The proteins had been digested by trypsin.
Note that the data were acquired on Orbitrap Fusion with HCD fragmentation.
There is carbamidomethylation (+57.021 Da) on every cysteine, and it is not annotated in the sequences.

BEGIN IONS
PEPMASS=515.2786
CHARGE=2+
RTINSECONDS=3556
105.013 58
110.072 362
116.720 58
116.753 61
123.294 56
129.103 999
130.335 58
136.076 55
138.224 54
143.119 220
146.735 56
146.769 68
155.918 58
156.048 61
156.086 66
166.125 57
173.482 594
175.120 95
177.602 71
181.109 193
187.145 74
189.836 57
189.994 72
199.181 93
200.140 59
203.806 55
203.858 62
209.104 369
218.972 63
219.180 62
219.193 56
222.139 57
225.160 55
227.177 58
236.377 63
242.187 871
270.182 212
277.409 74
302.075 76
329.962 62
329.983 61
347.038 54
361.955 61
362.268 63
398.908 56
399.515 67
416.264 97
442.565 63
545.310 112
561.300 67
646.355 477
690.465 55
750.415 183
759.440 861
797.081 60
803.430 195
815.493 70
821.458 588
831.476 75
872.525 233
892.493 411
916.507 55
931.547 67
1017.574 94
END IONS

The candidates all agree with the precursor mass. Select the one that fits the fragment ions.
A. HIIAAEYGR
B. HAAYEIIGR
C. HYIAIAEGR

B, which is HAAYEIIGR.

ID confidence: 95%
Peak identities: 175.120: y1; 750.415: y6; 821.458: y7; 892.493: y8; 209.104: b2; 181.109: a2; 110.072: imm(H); 136.076: imm(Y)